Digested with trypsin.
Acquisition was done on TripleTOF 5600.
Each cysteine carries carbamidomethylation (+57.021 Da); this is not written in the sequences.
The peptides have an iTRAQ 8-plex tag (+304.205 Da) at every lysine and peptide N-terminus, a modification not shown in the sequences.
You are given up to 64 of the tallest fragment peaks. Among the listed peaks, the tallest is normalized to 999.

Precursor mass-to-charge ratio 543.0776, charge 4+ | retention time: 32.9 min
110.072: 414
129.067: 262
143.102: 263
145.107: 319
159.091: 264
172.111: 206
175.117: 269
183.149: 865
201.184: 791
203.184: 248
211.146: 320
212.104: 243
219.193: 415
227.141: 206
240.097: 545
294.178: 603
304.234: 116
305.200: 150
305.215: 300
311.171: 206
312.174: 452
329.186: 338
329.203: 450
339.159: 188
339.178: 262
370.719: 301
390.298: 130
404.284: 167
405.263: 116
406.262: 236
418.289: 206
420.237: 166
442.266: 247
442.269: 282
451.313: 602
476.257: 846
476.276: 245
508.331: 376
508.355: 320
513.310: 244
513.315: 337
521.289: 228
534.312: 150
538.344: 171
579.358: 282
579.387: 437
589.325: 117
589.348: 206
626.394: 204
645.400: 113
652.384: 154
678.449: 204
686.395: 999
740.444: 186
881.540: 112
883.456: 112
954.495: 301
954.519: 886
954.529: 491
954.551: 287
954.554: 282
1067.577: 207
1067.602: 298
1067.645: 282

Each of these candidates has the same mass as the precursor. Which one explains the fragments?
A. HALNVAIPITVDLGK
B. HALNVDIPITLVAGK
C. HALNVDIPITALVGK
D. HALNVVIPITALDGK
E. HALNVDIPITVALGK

B, i.e. HALNVDIPITLVAGK. Count of matched b and y ions: 7 for A, 12 for B, 10 for C, 7 for D and 10 for E.

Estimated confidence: 99%
Fragment assignments:
- imm H, 110.072
- intact tag, 305.215
- b4++, 370.719
- b1, 442.269
- y1, 451.313
- y2, 508.331
- b2, 513.310
- b7++, 534.312
- y3, 579.387
- b3, 626.394
- y4, 678.449
- b4, 740.444
- b6, 954.529
- b7, 1067.602